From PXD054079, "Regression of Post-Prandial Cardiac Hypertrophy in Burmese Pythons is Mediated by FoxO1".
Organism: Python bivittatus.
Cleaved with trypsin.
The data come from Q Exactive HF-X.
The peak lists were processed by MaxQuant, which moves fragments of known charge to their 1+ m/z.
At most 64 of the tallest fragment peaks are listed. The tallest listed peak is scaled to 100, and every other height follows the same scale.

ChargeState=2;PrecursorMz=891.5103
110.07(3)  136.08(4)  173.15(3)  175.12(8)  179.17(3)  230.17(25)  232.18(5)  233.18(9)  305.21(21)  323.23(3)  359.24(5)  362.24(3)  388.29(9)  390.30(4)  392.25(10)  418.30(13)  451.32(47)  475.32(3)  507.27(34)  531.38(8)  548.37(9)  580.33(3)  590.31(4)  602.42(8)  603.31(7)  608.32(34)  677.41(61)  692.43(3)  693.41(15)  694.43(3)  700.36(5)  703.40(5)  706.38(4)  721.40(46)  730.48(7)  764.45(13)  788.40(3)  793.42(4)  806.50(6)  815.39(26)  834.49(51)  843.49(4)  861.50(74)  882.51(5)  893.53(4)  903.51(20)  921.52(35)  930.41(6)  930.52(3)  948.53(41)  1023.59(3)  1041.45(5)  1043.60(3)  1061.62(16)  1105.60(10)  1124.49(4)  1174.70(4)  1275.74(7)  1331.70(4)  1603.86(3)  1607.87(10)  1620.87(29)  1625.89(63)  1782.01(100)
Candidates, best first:
1. (tmtpro)-SDTILSPSPEK(tmtpro) | 0.99
Modifications: a TMTpro tag on the N-terminus and a TMTpro tag on K11 | Calculated mass: 1781.0068 Da | Precursor error: -0.4 ppm | Intensity explained: 69% | Bond coverage: 9 of 10 | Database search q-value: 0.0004 | Source protein: Core histone macro-H2A (LOC103056201, A0A9F5JED7)
Peak identities:
110.07(3) [?]  136.08(4) [?]  173.15(3) [?]  175.12(8) [?]  179.17(3) [?]  230.17(25) [?]  232.18(5) [?]  233.18(9) [?]  305.21(21) [tag ion]  323.23(3) [?]  359.24(5) [?]  362.24(3) [?]  388.29(9) [?]  390.30(4) [?]  392.25(10) [b1]  418.30(13) [?]  451.32(47) [y1]  475.32(3) [?]  507.27(34) [b2]  531.38(8) [?]  548.37(9) [?]  580.33(3) [a3]  590.31(4) [b3-H2O]  602.42(8) [?]  603.31(7) [?]  608.32(34) [b3]  677.41(61) [y3]  692.43(3) [?]  693.41(15) [a4]  694.43(3) [?]  700.36(5) [?]  703.40(5) [b4-H2O]  706.38(4) [?]  721.40(46) [b4]  730.48(7) [?]  764.45(13) [y4]  788.40(3) [?]  793.42(4) [?]  806.50(6) [a5]  815.39(26) [?]  834.49(51) [b5]  843.49(4) [y5-H2O]  861.50(74) [y5]  882.51(5) [p-H2O 2+]  893.53(4) [a6]  903.51(20) [b6-H2O]  921.52(35) [b6]  930.41(6) [?]  930.52(3) [y6-H2O]  948.53(41) [y6]  1023.59(3) [?]  1041.45(5) [?]  1043.60(3) [y7-H2O]  1061.62(16) [y7]  1105.60(10) [b8]  1124.49(4) [?]  1174.70(4) [y8]  1275.74(7) [y9]  1331.70(4) [b10]  1603.86(3) [?]  1607.87(10) [?]  1620.87(29) [?]  1625.89(63) [?]  1782.01(100) [p]